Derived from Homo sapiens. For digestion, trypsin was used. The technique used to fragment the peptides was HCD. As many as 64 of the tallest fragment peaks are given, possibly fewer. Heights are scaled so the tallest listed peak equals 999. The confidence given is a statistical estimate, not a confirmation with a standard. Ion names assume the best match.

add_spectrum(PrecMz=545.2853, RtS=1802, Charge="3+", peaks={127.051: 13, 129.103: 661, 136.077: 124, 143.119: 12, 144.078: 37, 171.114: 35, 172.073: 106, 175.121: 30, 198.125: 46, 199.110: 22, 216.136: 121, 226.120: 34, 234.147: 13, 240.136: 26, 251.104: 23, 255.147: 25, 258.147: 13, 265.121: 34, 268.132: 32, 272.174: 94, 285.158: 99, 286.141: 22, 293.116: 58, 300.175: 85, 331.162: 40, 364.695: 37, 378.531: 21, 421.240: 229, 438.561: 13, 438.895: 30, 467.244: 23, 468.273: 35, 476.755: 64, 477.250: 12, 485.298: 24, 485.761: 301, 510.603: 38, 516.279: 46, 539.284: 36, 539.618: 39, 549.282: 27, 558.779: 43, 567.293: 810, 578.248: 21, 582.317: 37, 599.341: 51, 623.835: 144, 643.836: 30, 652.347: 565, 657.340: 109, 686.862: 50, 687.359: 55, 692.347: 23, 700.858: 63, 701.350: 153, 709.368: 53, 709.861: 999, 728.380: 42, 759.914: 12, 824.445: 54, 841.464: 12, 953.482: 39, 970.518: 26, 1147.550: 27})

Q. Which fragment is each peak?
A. y12(2+) 709.86 | y9(2+) 567.29 | y11(2+) 652.35 | y8(2+) 485.76 | y7(2+) 421.24 | y12-17(2+) 701.35 | y10(2+) 623.84 | immonium Y 136.08 | b2 216.14 | int(NG) 172.07 | y2 272.17 | y5(2+) 300.18 | y8-18(2+) 476.76 | y12-18(2+) 700.86 | int(YE) 293.12 | y7-17 824.45 | y5 599.34 | b2-18 198.13 | y9-17(2+) 558.78 | y6 728.38 | b3 331.16 | precursor-18(3+)+i 539.62 | y8-17 953.48 | y5-17 582.32 | y6(2+) 364.70 | int(NG-28) 144.08 | precursor-18(3+) 539.28 | int(GL) 171.11 | y4-17 468.27 | int(YE-28) 265.12 | y1 175.12 | y11-17(2+) 643.84 | y8 970.52 | y2-17 255.15 | y4 485.30 | b2-17 199.11 | int(N[+0.9840]GL) 286.14 | int(GL-28) 143.12 | y8-17(2+) 477.25 | y7 841.46

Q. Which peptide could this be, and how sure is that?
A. SKN[+0.9840]GLYEIENGRPR, probability 0.99